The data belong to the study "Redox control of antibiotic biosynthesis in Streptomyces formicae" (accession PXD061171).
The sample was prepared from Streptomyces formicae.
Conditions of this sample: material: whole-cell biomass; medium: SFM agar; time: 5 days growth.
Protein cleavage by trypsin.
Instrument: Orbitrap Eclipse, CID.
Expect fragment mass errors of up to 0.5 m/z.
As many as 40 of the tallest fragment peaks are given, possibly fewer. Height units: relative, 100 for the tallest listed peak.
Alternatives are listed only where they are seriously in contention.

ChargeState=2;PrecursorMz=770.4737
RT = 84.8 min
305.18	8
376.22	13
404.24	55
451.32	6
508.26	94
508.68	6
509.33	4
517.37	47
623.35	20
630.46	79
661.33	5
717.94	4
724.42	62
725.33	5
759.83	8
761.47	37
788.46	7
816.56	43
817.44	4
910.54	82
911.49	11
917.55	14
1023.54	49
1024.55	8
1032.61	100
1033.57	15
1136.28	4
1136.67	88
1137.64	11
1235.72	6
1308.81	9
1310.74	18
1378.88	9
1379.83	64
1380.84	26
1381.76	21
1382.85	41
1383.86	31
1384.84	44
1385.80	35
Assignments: 376.22 (a1), 404.24 (b1), 451.32 (y1), 508.26 (y2), 517.37 (b2), 623.35 (y3), 630.46 (b3), 724.42 (y4), 725.33 (y4 isotope), 761.47 (precursor-H2O 2+), 788.46 (a4), 816.56 (b4), 817.44 (b4 isotope), 910.54 (y5), 911.49 (y5 isotope), 917.55 (b5), 1023.54 (y6), 1024.55 (y6 isotope), 1032.61 (b6), 1033.57 (b6 isotope), 1136.67 (y7), 1137.64 (y7 isotope)
Possible sequences: {"(tmtpro)-VLLWTDGK(tmtpro)": "99%"}
Modifications: a TMTpro tag on the N-terminus and a TMTpro tag on K8 | Elemental formula: C60[13C]14H120N12[15N]4O18 | Theoretical neutral mass: 1538.9318 Da | Precursor mass error: +0.7 ppm | Share of listed intensity explained: 71% | Cleavages seen: 7 of 7 | Organism: Streptomyces formicae | Precursor neutral mass: 1538.933 Da